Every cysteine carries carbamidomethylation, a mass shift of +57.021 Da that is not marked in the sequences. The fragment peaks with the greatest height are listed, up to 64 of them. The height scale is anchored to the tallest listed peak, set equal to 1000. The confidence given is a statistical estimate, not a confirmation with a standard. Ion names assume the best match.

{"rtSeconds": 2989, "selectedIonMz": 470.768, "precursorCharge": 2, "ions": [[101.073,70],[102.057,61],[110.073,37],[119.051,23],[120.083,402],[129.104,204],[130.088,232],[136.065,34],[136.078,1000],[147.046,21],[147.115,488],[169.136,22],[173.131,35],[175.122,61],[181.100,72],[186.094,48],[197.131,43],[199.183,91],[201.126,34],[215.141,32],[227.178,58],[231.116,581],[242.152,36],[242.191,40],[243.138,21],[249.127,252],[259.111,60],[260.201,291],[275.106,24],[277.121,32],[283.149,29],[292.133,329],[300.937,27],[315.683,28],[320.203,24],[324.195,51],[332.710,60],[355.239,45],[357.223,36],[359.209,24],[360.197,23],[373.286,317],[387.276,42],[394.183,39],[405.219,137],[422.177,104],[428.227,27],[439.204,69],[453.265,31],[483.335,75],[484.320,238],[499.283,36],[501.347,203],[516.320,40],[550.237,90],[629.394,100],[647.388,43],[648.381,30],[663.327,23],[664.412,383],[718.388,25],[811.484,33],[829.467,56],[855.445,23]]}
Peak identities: y1 147.115; y2 260.201; y3 373.286; y4 501.347; y5 664.412; y5^2 332.710; y6 811.484; b2 277.121; y1-18 129.104; y1-17 130.088; y2-18 242.191; y4-18 483.335; y4-17 484.320; y5-17 647.388; y5-17^2 324.195; b2-18 259.111; b3-18 422.177; b4-18 550.237; b5-18 663.327; a1 102.057; a2 249.127; LL-28 internal 199.183; LL internal 227.178; QL internal 242.152; YQ internal 292.133; QLL internal 355.239; YQL internal 405.219; FYQ internal 439.204; imm Q 101.073; imm F 120.083; imm Y 136.078
Possible peptides:
- EFYQLLK - secure
Modifications: none
Molecular formula: C46H69N9O12
Bond coverage: 6 of 6
Residues the ladder does not order: none

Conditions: Recorded for this sample: material: bacterial cells; medium: meat simulation medium; time: exponential growth phase. The proteins underwent trypsin digestion. Precursors were fragmented using HCD; instrument: Q Exactive HF-X.